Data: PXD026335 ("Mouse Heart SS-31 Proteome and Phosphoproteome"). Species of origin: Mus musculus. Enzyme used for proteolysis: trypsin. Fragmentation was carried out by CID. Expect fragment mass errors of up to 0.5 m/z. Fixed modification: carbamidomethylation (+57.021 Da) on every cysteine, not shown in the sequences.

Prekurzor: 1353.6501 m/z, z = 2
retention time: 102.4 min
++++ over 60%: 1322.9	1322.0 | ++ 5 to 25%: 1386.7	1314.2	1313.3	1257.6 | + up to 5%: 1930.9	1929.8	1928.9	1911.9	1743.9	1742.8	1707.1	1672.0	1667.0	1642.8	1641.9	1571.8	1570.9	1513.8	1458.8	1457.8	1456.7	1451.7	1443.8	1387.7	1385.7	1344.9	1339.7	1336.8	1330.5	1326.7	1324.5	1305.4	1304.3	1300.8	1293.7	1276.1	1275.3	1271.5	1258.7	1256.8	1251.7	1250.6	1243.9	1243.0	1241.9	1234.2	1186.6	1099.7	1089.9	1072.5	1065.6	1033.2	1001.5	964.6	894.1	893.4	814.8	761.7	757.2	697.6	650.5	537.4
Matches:
- (fo)-ELEEISERLEEAGGATSVQIEM(ox)NK (80%)
- none of these (20%)
Precursor neutral mass: 2705.286 Da
Fragment matches: 1065.6 y9, 1250.6 y12, 1322.0 y13, 1256.8 b10, 1385.7 b11, 1456.7 b12, 1641.9 b15, 1742.8 b16, 1928.9 b18, 1344.9 parent-H2O(2+), 1251.7 y12 isotope, 1322.9 y13 isotope, 1457.8 b12 isotope, 1642.8 b15 isotope, 1743.9 b16 isotope, 1929.8 b18 isotope